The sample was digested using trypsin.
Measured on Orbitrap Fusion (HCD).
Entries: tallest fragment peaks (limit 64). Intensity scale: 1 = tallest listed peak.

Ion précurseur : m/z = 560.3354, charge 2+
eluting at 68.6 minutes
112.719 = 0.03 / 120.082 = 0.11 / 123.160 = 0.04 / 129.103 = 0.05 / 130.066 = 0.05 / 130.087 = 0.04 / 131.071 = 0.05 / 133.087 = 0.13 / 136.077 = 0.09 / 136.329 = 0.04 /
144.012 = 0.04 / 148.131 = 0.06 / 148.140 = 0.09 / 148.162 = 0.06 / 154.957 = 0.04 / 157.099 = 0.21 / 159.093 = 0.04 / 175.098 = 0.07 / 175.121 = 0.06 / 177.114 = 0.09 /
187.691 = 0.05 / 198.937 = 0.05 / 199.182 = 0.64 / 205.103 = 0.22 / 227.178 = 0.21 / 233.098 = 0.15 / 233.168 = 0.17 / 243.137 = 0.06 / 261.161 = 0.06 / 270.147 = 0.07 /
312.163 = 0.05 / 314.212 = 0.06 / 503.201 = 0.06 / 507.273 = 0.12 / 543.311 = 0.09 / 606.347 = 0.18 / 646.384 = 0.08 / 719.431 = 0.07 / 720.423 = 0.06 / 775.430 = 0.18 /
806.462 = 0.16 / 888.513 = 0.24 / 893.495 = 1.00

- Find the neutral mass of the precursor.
  By the relation M = (m/z − 1.00728) × 2, M is 1118.656 Da.

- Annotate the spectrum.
  893.495 y8; 199.182 a2; 227.178 b2; 606.347 y5; 806.462 y7; 507.273 y4; 120.082 imm(F); 719.431 y6; 175.121 y1; 314.212 b3

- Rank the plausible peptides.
  1) LISSLVNFAR (prob. 99%)

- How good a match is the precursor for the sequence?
  The theoretical value, m/z 560.3297, yields a relative error of +10.2 ppm.

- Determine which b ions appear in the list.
  b2 and b3.

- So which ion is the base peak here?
  m/z 893.495 is identified as y8, representing the last 8 residues (SSLVNFAR), charge 1+.